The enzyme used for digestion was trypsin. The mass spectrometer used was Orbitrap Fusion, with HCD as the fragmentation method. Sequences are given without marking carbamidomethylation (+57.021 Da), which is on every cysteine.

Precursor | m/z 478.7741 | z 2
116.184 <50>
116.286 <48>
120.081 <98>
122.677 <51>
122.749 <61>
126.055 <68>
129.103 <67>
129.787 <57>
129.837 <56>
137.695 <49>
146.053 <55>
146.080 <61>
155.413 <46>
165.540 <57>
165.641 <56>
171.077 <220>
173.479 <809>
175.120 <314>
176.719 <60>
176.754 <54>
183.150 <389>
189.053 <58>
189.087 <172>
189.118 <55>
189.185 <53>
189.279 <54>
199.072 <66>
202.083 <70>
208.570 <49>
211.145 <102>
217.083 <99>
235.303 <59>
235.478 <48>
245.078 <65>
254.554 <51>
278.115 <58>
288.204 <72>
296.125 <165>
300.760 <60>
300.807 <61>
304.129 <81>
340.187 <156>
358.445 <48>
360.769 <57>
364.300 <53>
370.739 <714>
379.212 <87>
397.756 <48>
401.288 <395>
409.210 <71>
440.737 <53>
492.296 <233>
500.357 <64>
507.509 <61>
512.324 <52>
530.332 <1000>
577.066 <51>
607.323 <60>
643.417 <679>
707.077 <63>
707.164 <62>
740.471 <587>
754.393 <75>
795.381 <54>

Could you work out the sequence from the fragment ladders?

The uncharged mass of the precursor at m/z 478.7741 (2+) is 955.534 Da.

The y series goes from the C-terminus, and its starting value is water plus a proton (19.018):
y1 175.120: +156.102 = R
y2 288.204: +113.084 = L/I
y3 401.288: +113.084 = L/I
y4 530.332: +129.044 = E
y5 643.417: +113.085 = L/I
y6 740.471: +97.054 = P
From the last y ion to the intact peptide (MH+): 216.07 = a gap that may be D + T, or E + S (this step gives no order)

These steps get as far as [216.07]PLELLR, leaving the gaps open. Mass does not tell L from I, so L stands for either.

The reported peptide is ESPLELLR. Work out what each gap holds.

ES weighs 216.075, for the gap of 216.07.
Whole peptide: calculated 955.534 Da, measured 955.534.

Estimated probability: 0.99
Annotation: 175.120 y1 +R, 288.204 y2 +L, 401.288 y3 +L, 530.332 y4 +E, 643.417 y5 +L, 740.471 y6 +P, 370.739 y6^2, 217.083 b2 +ES, 512.324 y4-H2O, 199.072 b2-H2O, 296.125 b3-H2O, 409.210 b4-H2O, 189.087 a2, 183.150 int. PL-CO, 211.145 int. PL, 340.187 int. PLE